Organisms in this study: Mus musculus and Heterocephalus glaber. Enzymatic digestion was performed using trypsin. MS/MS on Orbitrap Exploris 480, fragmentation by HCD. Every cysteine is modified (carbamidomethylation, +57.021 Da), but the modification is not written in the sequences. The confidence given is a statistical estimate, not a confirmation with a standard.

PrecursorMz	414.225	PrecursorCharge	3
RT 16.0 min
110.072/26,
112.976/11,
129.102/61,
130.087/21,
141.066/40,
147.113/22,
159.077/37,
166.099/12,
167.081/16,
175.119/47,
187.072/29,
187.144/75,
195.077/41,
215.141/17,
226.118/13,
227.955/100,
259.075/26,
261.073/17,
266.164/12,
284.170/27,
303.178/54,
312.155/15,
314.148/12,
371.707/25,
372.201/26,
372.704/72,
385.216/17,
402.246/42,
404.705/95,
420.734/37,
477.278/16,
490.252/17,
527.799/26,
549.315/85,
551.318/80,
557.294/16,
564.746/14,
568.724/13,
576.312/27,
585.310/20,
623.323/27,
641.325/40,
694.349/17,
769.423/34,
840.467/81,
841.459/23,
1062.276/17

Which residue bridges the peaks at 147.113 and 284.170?
The distance between the peaks is 137.057, which fits the residue mass of histidine (H), 137.059.

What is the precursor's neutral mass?
1239.653 Da, obtained as 3 × (m/z − 1.00728).

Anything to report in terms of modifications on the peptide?
No, there is none to report.

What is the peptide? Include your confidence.
ALESAKDEIHK (prob. 99%)

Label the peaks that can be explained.
840.467 -> y_7 | 129.102 -> y_1-18 | 641.325 -> y_5 | 420.734 -> y_7^2 | 769.423 -> y_6 | 576.312 -> y_10-18^2 | 284.170 -> y_2 | 623.323 -> y_5-18 | 110.072 -> Imm-H | 147.113 -> y_1 | 130.087 -> y_1-17 | 585.310 -> y_10^2 | 385.216 -> y_6^2

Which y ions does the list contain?
y1, y2, y5, y6, y7 and y10.

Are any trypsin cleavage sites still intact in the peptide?
Cleavage was missed after K6, for a total of 1.